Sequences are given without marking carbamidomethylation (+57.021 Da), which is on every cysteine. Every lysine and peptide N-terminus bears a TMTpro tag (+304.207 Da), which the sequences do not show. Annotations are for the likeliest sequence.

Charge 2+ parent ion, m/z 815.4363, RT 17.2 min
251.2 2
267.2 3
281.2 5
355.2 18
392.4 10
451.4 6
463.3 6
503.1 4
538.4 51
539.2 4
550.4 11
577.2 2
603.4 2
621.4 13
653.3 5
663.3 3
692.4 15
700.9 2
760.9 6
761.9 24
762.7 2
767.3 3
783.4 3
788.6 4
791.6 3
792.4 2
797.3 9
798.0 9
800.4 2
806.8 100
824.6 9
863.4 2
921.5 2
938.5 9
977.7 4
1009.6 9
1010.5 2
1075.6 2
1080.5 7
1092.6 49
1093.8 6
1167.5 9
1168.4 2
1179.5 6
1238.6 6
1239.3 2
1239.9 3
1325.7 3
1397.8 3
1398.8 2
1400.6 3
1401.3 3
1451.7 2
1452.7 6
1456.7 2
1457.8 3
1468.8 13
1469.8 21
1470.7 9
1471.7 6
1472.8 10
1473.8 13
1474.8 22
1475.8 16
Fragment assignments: 451.4 [y1], 538.4 [y2], 653.3 [y3], 824.6 [y5], 938.5 [y6], 1009.6 [y7], 1080.5 [y8], 1167.5 [y9], 1238.6 [y10], 392.4 [b1], 463.3 [b2], 550.4 [b3], 621.4 [b4], 692.4 [b5], 863.4 [b7], 977.7 [b8], 1092.6 [b9], 1179.5 [b10], 603.4 [b4-H2O], 788.6 [b6-H2O], 1075.6 [b9-NH3], 806.8 [p-H2O 2+], 539.2 [y2 M+1], 1010.5 [y7 M+1], 1093.8 [b9 M+1], 1168.4 [y9 M+1]
First choice: SASAANGNDSK (confident)
Chemical formula: C54[13C]14H114N16[15N]4O25
Theoretical neutral mass: 1628.8615 Da
Precursor error: -2.1 ppm
Matched intensity: 59%
Backbone bonds with an ion: 10 of 10
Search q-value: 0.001
Organism: Homo sapiens
Residues the ladder does not order: none

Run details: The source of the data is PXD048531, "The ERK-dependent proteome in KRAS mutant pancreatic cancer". The sample analysed here came from Homo sapiens. Urea lysis, reduction/alkylation, LysC/trypsin digestion, TMTpro 16-plex labelling, high-pH RP fractionation (24 proteome fractions; Fe-NTA then TiO2 phosphoenrichment), nanoLC C18 120 min on Orbitrap Fusion Lumos, SPS-MS3 for proteome, HCD MS2 for phosphoproteome. Digested with trypsin. The measurements used Orbitrap Fusion Lumos as the mass spectrometer and CID for fragmentation. Fragments were measured at unit resolution, so match them within 0.5 m/z.